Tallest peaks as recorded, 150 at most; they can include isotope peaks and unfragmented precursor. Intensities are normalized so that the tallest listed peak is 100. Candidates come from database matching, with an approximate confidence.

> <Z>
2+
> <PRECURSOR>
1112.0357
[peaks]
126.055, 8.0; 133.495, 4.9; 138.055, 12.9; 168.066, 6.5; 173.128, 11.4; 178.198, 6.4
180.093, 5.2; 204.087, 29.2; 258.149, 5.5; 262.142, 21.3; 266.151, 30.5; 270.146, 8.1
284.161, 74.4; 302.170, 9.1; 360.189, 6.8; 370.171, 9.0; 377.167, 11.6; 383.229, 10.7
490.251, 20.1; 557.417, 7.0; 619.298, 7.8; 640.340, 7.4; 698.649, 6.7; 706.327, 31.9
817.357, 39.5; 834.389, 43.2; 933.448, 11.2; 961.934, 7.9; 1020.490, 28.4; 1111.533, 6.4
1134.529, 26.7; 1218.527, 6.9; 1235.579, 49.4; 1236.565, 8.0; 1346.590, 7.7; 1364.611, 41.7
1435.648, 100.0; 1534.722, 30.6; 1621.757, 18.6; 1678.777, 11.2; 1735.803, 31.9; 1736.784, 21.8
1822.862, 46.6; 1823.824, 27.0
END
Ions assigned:
* 173.128 = a2
* 262.142 = y2
* 284.161 = b3-H2O
* 302.170 = b3
* 377.167 = y3
* 383.229 = b4-H2O
* 490.251 = y4
* 619.298 = y5
* 706.327 = y6
* 817.357 = y7-NH3
* 834.389 = y7
* 933.448 = y8
* 1020.490 = y9
* 1134.529 = y10
* 1218.527 = y11-NH3
* 1235.579 = y11
* 1346.590 = y12-H2O
* 1364.611 = y12
* 1435.648 = y13
* 1534.722 = y14
* 1621.757 = y15
* 1678.777 = y16
* 1735.803 = y17
* 1822.862 = y18
First choice: LSTVSGGSVAETNSVQSELDDK
Confidence: 85%
Lower-ranked matches: LSTVSGGSVAETNSVQSEIDDK - 15%
These differ only by I and L, which have the same mass.
Elemental formula: C90H151N25O40 | Calculated monoisotopic mass: 2222.0550 Da | Error: +0.8 ppm | Cleavages seen: 18 of 21 | Observed mass: 2222.057 Da | Residues whose order the peaks leave open: L1-T3, D21-K22

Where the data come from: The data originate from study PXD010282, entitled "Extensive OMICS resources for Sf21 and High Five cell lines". Species listed for the study: Spodoptera frugiperda and Trichoplusia ni. Conditions of this sample: strain: High Five; material: cells; extract: tryptic peptides, high pH reversed-phase prefractionated; method: MaxQuant Andromeda peak list, HCD FTMS. Enzyme used for proteolysis: trypsin. The software merged each recognised isotope cluster into one peak at charge 1.